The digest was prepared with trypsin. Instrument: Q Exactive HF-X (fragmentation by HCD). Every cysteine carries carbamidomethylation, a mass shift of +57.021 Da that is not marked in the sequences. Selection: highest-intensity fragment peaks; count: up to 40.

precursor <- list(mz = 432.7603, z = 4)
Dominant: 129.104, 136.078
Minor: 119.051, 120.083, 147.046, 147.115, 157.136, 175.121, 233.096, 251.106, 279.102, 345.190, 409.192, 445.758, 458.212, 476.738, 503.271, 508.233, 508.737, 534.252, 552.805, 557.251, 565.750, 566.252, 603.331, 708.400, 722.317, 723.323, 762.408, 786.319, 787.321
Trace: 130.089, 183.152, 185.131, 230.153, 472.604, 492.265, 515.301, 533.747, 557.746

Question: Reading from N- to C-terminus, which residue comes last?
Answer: Lysine, symbol K.

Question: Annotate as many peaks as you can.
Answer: 147.115 y1 +K, 762.408 y7, 445.758 y8++ +K, 503.271 y9++ +D, 552.805 y10++ +V, 603.331 y11++ +T, 708.400 y13++ +PL, 472.604 y13+++, 515.301 y14+++ +K, 185.131 b2 +AL, 129.104 y1-H2O, 130.089 y1-NH3, 157.136 a2

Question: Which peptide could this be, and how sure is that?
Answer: ALKPLTVDKGKEDSVK
Confidence: 99%